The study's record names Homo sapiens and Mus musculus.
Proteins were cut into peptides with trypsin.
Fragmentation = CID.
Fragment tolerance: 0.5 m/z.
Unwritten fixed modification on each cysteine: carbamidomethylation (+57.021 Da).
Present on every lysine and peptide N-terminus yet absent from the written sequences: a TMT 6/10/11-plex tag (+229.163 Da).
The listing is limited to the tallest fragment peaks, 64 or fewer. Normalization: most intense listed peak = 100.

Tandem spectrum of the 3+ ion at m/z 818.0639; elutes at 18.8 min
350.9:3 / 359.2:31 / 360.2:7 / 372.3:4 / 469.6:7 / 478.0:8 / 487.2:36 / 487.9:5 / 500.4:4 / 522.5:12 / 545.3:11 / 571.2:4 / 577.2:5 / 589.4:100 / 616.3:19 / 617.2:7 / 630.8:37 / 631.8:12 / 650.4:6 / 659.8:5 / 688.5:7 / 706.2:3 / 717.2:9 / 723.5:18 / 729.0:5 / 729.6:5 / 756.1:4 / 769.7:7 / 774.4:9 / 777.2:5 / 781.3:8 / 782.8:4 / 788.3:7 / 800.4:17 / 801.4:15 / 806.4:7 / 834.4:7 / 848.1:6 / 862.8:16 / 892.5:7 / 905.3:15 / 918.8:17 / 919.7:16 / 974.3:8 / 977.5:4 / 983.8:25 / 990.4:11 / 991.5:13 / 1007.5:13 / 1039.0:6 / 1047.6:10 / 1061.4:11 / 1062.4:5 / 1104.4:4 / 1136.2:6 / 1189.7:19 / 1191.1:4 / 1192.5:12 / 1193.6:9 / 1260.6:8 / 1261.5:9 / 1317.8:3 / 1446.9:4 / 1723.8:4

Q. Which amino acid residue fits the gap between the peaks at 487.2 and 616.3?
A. gap=129.1; residue=glutamate (E); residue mass=129.0

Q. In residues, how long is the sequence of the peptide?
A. A total of 22 residues.

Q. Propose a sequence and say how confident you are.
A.
1) EAEASATTAQAGGADYLEQPSR	0.99

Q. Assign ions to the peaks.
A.
- 487.2: y4+
- 616.3: y5+ +E
- 892.5: y7+ +YL
- 1007.5: y8+ +D
- 1192.5: y11+ +GGA
- 782.8: y15++
- 717.2: b5+
- 788.3: b6+ +A
- 990.4: b8+ +TT
- 1189.7: b10+ +AQ
- 1260.6: b11+ +A
- 630.8: b11++
- 1317.8: b12+ +G
- 723.5: b14++ +GA
- 1723.8: b16+ +DY
- 862.8: b16++
- 918.8: b17++ +L
- 983.8: b18++ +E
- 650.4: b12-H2O++
- 359.2: y3+ or b1+
- 1047.6: y21++ or b19++
- 1061.4: b9+ or y9-NH3+
- 617.2: y5+ M+1
- 1193.6: y11+ M+1

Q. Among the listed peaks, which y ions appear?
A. y4, y5, y7, y8, y11 and y15.

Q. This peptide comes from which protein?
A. Ubiquitin carboxyl-terminal hydrolase 25 (Usp25, P57080, Mus musculus), residues 725 to 746.

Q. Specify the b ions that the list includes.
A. b5, b6, b8, b10, b11, b12, b14, b16, b17 and b18.